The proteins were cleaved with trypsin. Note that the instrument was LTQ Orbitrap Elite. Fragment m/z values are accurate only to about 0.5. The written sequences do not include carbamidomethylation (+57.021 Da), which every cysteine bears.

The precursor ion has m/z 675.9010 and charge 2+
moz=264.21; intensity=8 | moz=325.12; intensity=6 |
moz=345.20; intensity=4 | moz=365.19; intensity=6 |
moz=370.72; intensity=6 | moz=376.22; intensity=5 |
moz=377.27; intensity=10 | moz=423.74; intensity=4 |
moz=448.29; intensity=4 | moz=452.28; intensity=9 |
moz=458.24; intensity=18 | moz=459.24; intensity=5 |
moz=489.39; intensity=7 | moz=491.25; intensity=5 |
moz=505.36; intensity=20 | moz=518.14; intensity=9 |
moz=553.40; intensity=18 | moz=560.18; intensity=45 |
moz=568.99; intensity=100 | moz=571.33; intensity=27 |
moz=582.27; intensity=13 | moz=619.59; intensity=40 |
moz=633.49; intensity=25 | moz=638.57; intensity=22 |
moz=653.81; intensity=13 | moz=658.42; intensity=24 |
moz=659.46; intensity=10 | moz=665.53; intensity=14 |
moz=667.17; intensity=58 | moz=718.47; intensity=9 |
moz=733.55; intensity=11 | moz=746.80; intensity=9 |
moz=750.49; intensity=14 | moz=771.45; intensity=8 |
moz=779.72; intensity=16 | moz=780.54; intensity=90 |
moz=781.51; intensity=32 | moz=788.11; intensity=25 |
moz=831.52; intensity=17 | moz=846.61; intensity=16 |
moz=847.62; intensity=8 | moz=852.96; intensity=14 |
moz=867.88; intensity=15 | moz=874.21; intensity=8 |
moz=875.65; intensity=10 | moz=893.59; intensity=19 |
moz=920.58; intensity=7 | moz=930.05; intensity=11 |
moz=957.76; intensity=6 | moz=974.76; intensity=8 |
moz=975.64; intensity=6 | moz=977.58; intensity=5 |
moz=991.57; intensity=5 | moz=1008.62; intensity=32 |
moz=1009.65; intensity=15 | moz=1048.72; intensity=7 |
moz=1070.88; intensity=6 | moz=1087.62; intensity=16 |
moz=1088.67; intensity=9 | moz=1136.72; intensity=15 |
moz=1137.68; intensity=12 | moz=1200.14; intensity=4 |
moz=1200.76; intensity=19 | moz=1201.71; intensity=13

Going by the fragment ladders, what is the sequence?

The 2+ precursor ion, m/z 675.9010, has neutral mass 1349.787 Da.

Start at 19.018 (water plus a proton) and follow the y series from the C-terminus:
y2 264.21: +245.19 = a gap that fits M + N (order open)
y3 377.27: +113.06 = L/I
y4 505.36: +128.09 = K/Q
y5 633.49: +128.13 = K/Q
y6 780.54: +147.05 = F
y7 893.59: +113.05 = L/I
y8 1008.62: +115.03 = D
y9 1136.72: +128.10 = K/Q
From the final y ion to the whole peptide (MH+): 214.07 = a gap that fits D + V, or L/I + T (order open)

The b series goes from the N-terminus, and its starting value is a proton (1.007):
b? 458.24: +457.23 = residues not identified by this step
b? 571.33: +113.09 = L/I
b? 718.47: +147.14 = F
b? 846.61: +128.14 = K/Q
b? 1087.62: +241.01 = a gap that fits K/Q + L/I (order open)
b? 1200.76: +113.14 = L/I
Final b -> MH+ less water: 132.02 = residues not identified by this step

These steps get as far as <214.07>(K/Q)DLF(K/Q)(K/Q)LL<132.02>, leaving the gaps open. L = Leu or Ile.

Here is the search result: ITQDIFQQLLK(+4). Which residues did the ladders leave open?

214.07: IT, 214.132 by calculation
132.02: K(+4), 132.120 by calculation
The peptide's calculated mass is 1349.786 Da.

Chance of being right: 99%
Fragment annotation: y2 264.21, b3-H2O 325.12, y3 377.27, b4 458.24, b4 13C 459.24, y4 505.36, b5-H2O 553.40, y9(2+) 568.99, b5 571.33, y10(2+) 619.59, y5 633.49, precursor-H2O(2+) 667.17, b6 718.47, y6 780.54, y6 13C 781.51, b7 846.61, b7 13C 847.62, y7 893.59, y8-NH3 991.57, y8 1008.62, y8 13C 1009.65, b9 1087.62, b9 13C 1088.67, y9 1136.72, y9 13C 1137.68, b10 1200.76, b10 13C 1201.71